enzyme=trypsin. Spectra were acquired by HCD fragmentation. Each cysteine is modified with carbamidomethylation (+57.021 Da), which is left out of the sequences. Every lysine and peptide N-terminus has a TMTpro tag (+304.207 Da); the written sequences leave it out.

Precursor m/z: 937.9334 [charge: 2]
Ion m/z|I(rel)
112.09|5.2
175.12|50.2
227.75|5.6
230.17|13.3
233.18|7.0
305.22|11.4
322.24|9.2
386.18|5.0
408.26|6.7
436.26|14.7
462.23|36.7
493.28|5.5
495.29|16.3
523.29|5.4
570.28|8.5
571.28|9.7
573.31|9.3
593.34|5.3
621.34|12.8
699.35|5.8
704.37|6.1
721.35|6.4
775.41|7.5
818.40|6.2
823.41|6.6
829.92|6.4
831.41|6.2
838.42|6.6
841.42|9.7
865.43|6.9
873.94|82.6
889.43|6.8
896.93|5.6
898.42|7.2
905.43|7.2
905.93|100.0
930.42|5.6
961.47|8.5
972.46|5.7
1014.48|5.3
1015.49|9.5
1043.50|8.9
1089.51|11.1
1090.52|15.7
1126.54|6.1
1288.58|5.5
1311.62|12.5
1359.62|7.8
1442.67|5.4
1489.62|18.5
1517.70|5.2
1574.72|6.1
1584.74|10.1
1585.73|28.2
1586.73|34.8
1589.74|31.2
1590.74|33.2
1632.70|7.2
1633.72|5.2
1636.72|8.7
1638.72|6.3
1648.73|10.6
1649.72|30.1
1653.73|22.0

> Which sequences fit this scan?
MGQMAM(ox)GGAM(ox)GINNR [85%] or MGQM(ox)AM(ox)GGAMGINNR [10%] or MGQM(ox)AMGGAM(ox)GINNR [5%]

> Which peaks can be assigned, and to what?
[(112.09, "immonium R-NH3"), (175.12, "y1"), (305.22, "intact tag"), (386.18, "y3-NH3"), (408.26, "a1"), (436.26, "b1"), (493.28, "b2"), (573.31, "y5"), (593.34, "a3"), (621.34, "b3"), (823.41, "b5"), (841.42, "y9-CH4SO"), (905.43, "y9"), (905.93, "precursor-CH4SO++")]

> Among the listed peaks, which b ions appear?
b1, b2, b3 and b5.

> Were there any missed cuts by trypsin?
No missed cleavages.

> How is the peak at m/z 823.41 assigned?
m/z: 823.41 | Ion: b5 | Description: the first 5 residues (MGQMA), charge 1+